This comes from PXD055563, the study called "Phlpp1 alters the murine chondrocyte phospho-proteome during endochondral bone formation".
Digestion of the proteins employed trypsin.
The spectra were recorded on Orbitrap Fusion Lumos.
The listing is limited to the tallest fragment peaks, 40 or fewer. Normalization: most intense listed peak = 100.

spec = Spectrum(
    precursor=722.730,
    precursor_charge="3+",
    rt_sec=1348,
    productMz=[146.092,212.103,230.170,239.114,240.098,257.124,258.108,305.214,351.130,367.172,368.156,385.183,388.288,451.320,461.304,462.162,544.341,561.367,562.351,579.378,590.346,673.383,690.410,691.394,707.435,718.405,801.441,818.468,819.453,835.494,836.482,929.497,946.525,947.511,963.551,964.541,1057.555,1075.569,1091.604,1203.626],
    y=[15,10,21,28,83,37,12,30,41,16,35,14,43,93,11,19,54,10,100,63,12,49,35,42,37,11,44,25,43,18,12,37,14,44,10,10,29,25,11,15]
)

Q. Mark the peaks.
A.
ion	m/z
y1 +K(tmtpro)	451.320
y2 +Q	579.378
y3 +Q	707.435
y4 +Q	835.494
y5 +Q	963.551
y6 +Q	1091.604
b2 +EK(tmtpro)	562.351
b3 +E	691.394
b4 +Q	819.453
b5 +Q	947.511
b6 +Q	1075.569
b7 +Q	1203.626
y2-H2O	561.367
y3-NH3	690.410
y4-NH3	818.468
y5-NH3	946.525
b2-H2O	544.341
b3-H2O	673.383
b4-H2O	801.441
b5-H2O	929.497
b6-H2O	1057.555
int. EQ-H2O	240.098
int. QQ	257.124
int. EQ	258.108
int. QQQ	385.183
cleaved tag	305.214

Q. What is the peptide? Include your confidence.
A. EK(tmtpro)EQQQQQQQQK(tmtpro) - almost certain, 99%

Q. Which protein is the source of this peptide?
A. ATP-binding cassette sub-family F member 1 (Abcf1, Q6P542), residues 61 to 72.

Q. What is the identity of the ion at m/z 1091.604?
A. m/z 1091.604 is due to y6, that is, the last 6 residues (QQQQQK), charge 1+.

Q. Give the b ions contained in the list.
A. b2, b3, b4, b5, b6 and b7.

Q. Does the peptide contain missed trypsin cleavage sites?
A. 1 missed, following K2.